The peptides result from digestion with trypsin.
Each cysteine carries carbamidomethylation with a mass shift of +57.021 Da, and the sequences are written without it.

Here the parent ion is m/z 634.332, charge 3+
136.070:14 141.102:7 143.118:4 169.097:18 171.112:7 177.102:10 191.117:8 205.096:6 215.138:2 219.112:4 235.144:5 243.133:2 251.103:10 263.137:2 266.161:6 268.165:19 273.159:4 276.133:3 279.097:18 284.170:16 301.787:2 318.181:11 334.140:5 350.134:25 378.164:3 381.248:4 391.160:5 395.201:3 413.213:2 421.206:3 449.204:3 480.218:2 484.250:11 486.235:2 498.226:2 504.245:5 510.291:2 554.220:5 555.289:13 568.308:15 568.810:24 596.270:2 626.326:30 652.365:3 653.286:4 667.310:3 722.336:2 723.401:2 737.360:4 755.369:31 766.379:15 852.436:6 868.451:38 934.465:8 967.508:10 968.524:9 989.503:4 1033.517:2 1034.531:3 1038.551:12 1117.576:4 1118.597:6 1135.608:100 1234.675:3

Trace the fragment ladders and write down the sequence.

In neutral form, the 3+ precursor at m/z 634.332 has a mass of 1899.974 Da.

Reading the y ions from the C-terminus, with water plus a proton (19.018) as the start:
y2 284.170: +265.152 = tentatively H + K, order unknown
y3 413.213: +129.043 = E
y4 484.250: +71.037 = A
y5 555.289: +71.039 = A
y6 626.326: +71.037 = A
y7 755.369: +129.043 = E
y8 868.451: +113.082 = L/I
y10 1038.551: +170.100 = tentatively A + V, or G + L/I, order unknown
y11 1135.608: +97.057 = P
y12 1234.675: +99.067 = V
Intact peptide (MH+) less the final y ion: 666.31 = a gap of unknown composition

b ions: N-terminus first, starting mass one proton (1.007):
b2 171.112: +170.105 = tentatively A + V, or G + L/I, order unknown
b3 318.181: +147.069 = F
b? 504.245: +186.064 = tentatively W, or A + D, or E + G, order unknown
b? 667.310: +163.065 = Y
b? 766.379: +99.069 = V
b? 934.465: +168.086 = tentatively A + P, order unknown

Across the two ladders, b 934.465 to the complement of y 1038.551: 71.03 = A
Across the two ladders, b 934.465 to the complement of y 868.451: 99.07 = V

Sequence with mass gaps: (170.105 Da)F(186.064 Da)YVPAVLEAAAE(265.152 Da). Each L may be isoleucine.

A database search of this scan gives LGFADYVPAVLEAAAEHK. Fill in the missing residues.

The gap of 170.105 is LG, calculated 170.106.
The gap of 186.064 is AD, calculated 186.064.
The gap of 265.152 is HK, calculated 265.154.
Calculated mass 1899.973 Da; observed 1899.974 Da.

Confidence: 99%
Annotation:
141.102,internal PA-CO
143.118,a2
169.097,internal PA
171.112,b2
177.102,internal GF-CO
191.117,internal FA-CO
205.096,internal GF
215.138,internal LE-CO
219.112,internal FA
235.144,internal YV-CO
243.133,internal LE
251.103,internal DY-CO
263.137,internal YV
266.161,y2-H2O
268.165,internal VPA
276.133,internal GFA
279.097,internal DY
284.170,y2
318.181,b3
334.140,internal FAD
350.134,internal ADY
378.164,internal DYV
381.248,internal PAVL
391.160,internal GFAD
395.201,y3-H2O
413.213,y3
449.204,internal ADYV
484.250,y4
486.235,b5-H2O
504.245,b5
510.291,internal PAVLE
555.289,y5
568.308,y11²⁺
626.326,y6
667.310,b6
737.360,y7-H2O
755.369,y7
766.379,b7
868.451,y8
934.465,b9
1038.551,y10
1135.608,y11
1234.675,y12